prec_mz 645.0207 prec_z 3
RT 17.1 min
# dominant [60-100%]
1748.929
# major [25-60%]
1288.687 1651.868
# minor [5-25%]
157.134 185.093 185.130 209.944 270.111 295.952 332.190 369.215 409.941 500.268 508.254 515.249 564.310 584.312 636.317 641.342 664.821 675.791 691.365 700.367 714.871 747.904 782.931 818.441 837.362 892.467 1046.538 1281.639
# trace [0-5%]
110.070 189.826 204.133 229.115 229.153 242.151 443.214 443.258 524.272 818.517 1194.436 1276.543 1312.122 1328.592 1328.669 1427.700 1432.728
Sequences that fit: {"AIPSALVNHVEKNDLQGK": 0.90}
Mods: none; Molecular formula: C84H141N25O27; Theoretical neutral mass: 1932.0429 Da; Mass error: -1.3 ppm; Bonds covered: 7 of 17; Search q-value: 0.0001; Observed mass: 1932.040 Da; Residues whose order the peaks leave open: A1-I2, A5-V7, H9-L15, G17-K18
Peak labels:
- Imm-H, 110.070
- a2, 157.134
- internal-PS, 185.093
- b2, 185.130
- y2, 204.133
- internal-LQ, 242.151
- y3, 332.190
- b4, 369.215
- b9-H2O(2+), 443.258
- y10(2+), 584.312
- y11(2+), 641.342
- y14(2+), 782.931
- y11, 1281.639
- y15, 1651.868
- y16, 1748.929

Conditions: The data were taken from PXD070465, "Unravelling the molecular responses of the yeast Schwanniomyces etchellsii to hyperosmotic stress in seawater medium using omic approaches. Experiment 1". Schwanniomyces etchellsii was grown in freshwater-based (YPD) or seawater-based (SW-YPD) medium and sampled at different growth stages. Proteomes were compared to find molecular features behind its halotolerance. Experimental condition: organism: Schwanniomyces etchellsii; strain: CECT 11406; material: yeast cells. The proteins underwent trypsin digestion. MS used: TripleTOF 6600+.